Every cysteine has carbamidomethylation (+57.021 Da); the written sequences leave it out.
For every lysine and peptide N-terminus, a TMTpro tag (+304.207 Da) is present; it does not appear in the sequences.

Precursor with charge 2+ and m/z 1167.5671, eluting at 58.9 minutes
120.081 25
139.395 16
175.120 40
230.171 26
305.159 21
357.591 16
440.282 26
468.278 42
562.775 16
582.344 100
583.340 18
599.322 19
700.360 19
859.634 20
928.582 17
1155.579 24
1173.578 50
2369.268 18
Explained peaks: 175.12 [y1] | 582.34 [y4] | 1173.58 [y9] | 468.28 [b1] | 599.32 [b2] | 700.36 [b3] | 305.16 [y2-NH3] | 1155.58 [y9-H2O] | 440.28 [a1] | 120.08 [F immonium]
Match: YMTQFADQNFSDFLFR
Est. probability: 0.90
Also possible: none in contention
Modifications: only the fixed ones
Calculated mass: 2333.1111 Da
Precursor error: +3.6 ppm
Source protein: Nuclear pore complex protein Nup133 (Nup133, Q8R0G9)
Species: Mus musculus
Precursor neutral mass: 2333.120 Da

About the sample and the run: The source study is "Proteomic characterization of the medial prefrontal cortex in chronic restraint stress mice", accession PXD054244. In terms of species, the sample is from Mus musculus. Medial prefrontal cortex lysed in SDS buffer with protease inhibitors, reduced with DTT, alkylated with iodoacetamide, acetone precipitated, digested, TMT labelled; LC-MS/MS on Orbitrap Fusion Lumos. Experimental condition: material: medial prefrontal cortex. Digestion of the proteins employed trypsin. Spectra were acquired on Orbitrap Fusion Lumos.